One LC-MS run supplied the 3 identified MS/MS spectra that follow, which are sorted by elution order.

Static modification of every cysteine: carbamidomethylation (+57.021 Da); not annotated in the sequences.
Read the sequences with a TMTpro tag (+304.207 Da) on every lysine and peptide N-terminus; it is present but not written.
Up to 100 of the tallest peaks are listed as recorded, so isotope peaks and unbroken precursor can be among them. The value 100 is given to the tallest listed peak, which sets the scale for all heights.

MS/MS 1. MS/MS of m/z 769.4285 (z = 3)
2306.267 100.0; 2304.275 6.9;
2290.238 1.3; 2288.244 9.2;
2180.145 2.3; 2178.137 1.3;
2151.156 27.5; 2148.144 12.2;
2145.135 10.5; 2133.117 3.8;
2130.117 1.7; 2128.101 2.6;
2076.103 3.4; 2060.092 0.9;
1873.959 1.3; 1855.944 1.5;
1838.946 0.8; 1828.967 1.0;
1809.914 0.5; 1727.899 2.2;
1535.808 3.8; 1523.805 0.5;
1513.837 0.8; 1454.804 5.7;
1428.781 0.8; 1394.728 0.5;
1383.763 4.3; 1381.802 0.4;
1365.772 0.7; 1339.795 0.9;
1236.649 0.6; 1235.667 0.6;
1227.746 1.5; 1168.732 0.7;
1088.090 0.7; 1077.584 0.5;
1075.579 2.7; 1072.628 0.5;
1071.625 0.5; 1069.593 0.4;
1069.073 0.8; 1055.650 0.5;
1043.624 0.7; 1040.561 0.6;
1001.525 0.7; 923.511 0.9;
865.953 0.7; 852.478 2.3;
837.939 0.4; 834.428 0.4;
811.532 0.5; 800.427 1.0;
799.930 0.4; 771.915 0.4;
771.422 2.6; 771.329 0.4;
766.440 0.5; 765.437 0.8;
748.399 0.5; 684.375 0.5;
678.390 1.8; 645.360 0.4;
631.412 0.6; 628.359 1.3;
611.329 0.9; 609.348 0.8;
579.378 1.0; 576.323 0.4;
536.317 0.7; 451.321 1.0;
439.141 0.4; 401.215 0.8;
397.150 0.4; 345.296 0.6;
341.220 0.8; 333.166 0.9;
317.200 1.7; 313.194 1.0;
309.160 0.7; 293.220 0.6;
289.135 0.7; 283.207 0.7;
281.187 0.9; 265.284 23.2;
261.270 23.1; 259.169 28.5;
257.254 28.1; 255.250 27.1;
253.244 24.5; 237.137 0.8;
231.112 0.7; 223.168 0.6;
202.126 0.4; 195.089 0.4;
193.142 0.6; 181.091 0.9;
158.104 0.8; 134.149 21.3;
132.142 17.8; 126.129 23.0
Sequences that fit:
- AVRPTQNPSQASGEQK (prob. 0.90)
Molecular formula: C85[13C]14H166N26[15N]4O32 | Theoretical neutral mass: 2305.2636 Da | Bond coverage: 8 of 15 | Observed mass: 2305.264 Da
Peak assignments: 451.32 y1, 579.38 y2, 765.44 y4, 852.48 y5, 923.51 y6, 1235.67 y9, 1071.63 b7, 536.32 b7²⁺, 628.36 b9²⁺, 1383.76 b10, 1454.80 b11, 771.42 b12²⁺, 799.93 b13²⁺, 1727.90 b14, 1855.94 b15, 576.32 b8-NH3²⁺, 1838.95 b15-NH3, 1043.62 a7, 2306.27 precursor, 126.13 reporter ion, 132.14 reporter ion, 134.15 reporter ion, 766.44 y4+i, 1072.63 b7+i

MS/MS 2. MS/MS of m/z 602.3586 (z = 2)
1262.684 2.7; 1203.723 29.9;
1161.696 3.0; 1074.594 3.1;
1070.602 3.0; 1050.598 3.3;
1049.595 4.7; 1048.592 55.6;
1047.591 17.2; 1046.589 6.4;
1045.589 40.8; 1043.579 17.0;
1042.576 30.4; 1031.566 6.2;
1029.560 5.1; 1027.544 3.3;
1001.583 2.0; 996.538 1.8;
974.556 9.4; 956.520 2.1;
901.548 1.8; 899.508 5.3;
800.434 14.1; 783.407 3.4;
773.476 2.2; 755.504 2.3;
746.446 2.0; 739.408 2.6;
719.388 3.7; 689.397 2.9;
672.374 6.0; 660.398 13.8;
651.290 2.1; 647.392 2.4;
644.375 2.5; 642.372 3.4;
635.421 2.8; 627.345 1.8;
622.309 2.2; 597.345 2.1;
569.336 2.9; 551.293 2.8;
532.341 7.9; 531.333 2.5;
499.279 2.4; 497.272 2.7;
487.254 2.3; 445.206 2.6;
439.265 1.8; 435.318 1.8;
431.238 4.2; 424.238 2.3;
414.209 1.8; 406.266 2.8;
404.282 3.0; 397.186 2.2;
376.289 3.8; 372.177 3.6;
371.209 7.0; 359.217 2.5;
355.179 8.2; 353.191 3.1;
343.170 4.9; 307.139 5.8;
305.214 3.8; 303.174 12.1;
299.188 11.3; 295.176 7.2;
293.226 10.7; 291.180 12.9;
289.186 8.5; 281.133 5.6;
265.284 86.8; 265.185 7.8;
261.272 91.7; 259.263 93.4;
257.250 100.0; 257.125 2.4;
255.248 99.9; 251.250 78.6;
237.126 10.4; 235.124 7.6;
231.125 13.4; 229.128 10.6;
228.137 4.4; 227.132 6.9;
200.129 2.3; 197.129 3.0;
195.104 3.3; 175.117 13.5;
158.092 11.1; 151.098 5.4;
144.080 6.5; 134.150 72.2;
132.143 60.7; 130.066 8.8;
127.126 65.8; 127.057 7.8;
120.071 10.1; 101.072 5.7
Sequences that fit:
- VQQLAGQR (prob. 0.90)
Molecular formula: C45[13C]7H91N15[15N]2O15 | Theoretical neutral mass: 1202.7056 Da | Bond coverage: 6 of 7 | Observed mass: 1202.703 Da
Peak assignments: 175.12 y1, 303.17 y2, 431.24 y4, 672.37 y6, 800.43 y7, 404.28 b1, 532.34 b2, 660.40 b3, 773.48 b4, 901.55 b6, 158.09 y1-NH3, 343.17 y3-NH3, 414.21 y4-NH3, 783.41 y7-NH3, 376.29 a1, 101.07 Q immonium, 305.21 whole tag, 127.13 reporter ion, 132.14 reporter ion, 134.15 reporter ion

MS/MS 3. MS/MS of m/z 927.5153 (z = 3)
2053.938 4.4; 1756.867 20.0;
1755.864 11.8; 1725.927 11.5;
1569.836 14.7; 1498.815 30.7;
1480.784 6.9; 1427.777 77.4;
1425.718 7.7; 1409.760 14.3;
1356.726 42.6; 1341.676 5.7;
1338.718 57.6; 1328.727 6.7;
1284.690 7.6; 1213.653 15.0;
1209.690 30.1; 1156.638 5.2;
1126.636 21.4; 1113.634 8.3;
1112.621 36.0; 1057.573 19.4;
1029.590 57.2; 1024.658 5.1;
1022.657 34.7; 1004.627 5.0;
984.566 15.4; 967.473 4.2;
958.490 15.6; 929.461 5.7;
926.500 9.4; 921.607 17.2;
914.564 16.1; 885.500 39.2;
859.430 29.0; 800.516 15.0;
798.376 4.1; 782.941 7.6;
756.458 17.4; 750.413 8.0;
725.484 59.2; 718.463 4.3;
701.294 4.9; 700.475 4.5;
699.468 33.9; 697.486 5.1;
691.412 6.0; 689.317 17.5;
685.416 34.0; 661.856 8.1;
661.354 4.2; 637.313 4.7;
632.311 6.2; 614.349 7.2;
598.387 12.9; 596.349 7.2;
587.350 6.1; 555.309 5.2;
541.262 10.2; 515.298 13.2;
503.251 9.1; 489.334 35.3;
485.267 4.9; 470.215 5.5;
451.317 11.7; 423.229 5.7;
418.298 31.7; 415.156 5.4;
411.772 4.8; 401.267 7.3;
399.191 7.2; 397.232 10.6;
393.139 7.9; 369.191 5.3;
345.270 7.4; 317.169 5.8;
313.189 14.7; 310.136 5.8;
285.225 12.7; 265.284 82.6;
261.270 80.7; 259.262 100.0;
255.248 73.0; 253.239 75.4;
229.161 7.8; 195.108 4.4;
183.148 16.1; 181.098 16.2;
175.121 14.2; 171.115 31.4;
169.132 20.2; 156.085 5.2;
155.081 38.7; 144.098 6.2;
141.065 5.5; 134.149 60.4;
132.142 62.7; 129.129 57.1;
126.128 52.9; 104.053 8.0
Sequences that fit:
- LAPITNDPTEAAAVGAVEASFK (prob. 0.99)
Molecular formula: C112[13C]14H204N26[15N]4O39 | Theoretical neutral mass: 2779.5253 Da | Bond coverage: 19 of 21 | Observed mass: 2779.524 Da
Peak assignments: 451.32 y1, 598.39 y2, 685.42 y3, 756.46 y4, 885.50 y5, 984.57 y6, 1112.62 y8, 418.30 b1, 489.33 b2, 699.47 b4, 800.52 b5, 914.56 b6, 1029.59 b7, 1126.64 b8, 1356.73 b10, 1427.78 b11, 1498.82 b12, 1569.84 b13, 1725.93 b15, 1209.69 b9-H2O, 1338.72 b10-H2O, 1409.76 b11-H2O, 1480.78 b12-H2O, 1328.73 a10, 313.19 int AAAV, 541.26 int PITND, 126.13 reporter ion, 129.13 reporter ion, 132.14 reporter ion, 134.15 reporter ion, 700.48 b4+i, 1113.63 y8+i
Likely interfering peptide: LPPLPVTPGMEGAGVVVAVGEGVGDR (3+), giving 689.32 y7, 725.48 b4, 859.43 y9, 921.61 b6, 958.49 y10, 1022.66 b7, 1213.65 y13, 1284.69 y14, 1755.86 y19

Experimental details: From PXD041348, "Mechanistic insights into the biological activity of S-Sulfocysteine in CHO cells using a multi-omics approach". Sample: Cricetulus griseus. Sample conditions: run type: fraction series; strain: CHO-K1 GS; material: cells; extract: tryptic peptides, high pH reversed-phase fraction; fraction: fraction 3. The proteins were cleaved with trypsin. The instrument used was timsTOF Pro.